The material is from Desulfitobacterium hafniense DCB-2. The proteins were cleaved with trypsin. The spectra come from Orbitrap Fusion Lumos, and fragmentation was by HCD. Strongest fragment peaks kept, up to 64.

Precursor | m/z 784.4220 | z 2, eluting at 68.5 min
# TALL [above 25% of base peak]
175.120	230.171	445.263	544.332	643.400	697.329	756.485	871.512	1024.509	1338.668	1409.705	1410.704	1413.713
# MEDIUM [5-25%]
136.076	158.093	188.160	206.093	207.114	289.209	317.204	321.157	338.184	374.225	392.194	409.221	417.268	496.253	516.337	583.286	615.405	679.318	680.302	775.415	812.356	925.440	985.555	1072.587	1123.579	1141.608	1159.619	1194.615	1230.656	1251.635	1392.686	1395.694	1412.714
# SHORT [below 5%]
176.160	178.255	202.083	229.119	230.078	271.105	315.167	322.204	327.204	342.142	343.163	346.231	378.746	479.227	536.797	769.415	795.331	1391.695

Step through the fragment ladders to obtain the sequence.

With m/z 784.4220 and charge 2+, the precursor has a neutral mass of 1566.829 Da.

y series, C-terminal end first, starting from the mass of water plus a proton (19.018):
y1 175.120: +156.102 = R
y2 338.184: +163.064 = Y
y3 409.221: +71.037 = A
y4 496.253: +87.032 = S
y5 583.286: +87.033 = S
y6 697.329: +114.043 = N
y7 812.356: +115.027 = D
y8 925.440: +113.084 = L/I
y9 1024.509: +99.069 = V
y10 1123.579: +99.070 = V
y11 1194.615: +71.036 = A
y12 1251.635: +57.020 = G
Beyond the last y ion, up to the whole peptide (MH+): 316.20 = S with the terminal +229.16

b series, N-terminal residue first, counted from a proton (1.007):
b1 317.204: +316.197 = S with the terminal +229.16
b2 374.225: +57.021 = G
b3 445.263: +71.038 = A
b4 544.332: +99.069 = V
b5 643.400: +99.068 = V
b6 756.485: +113.085 = L/I
b7 871.512: +115.027 = D
b8 985.555: +114.043 = N
b9 1072.587: +87.032 = S
b10 1159.619: +87.032 = S
b11 1230.656: +71.037 = A
Spacing between the final b ion and MH+ minus water: 319.17 = maybe R + Y; order not shown

Calculated mass 1566.820 Da; matched peptide (tmt)-SGAVVIDNSSAYR. Caveat: nothing in these steps tells L from I.

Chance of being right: 0.99
Identified fragments:
Imm-Y: 136.076
y_1-NH3+: 158.093
y_1+: 175.120
internal-NS: 202.083
internal-ID: 229.119
internal-DN: 230.078
tag ion: 230.171
a_1+: 289.209
b_1+: 317.204
y_2-NH3+: 321.157
internal-GAVV: 327.204
y_2+: 338.184
internal-IDN: 343.163
a_2+: 346.231
b_2+: 374.225
y_3-NH3+: 392.194
y_3+: 409.221
a_3+: 417.268
b_3+: 445.263
y_4-NH3+: 479.227
y_4+: 496.253
a_4+: 516.337
b_4+: 544.332
y_5+: 583.286
a_5+: 615.405
b_5+: 643.400
y_6-H2O+: 679.318
y_6-NH3+: 680.302
y_6+: 697.329
b_6+: 756.485
precursor-H2O++: 775.415
y_7-NH3+: 795.331
y_7+: 812.356
b_7+: 871.512
y_8+: 925.440
b_8+: 985.555
y_9+: 1024.509
b_9+: 1072.587
y_10+: 1123.579
b_10-H2O+: 1141.608
b_10+: 1159.619
y_11+: 1194.615
b_11+: 1230.656
y_12+: 1251.635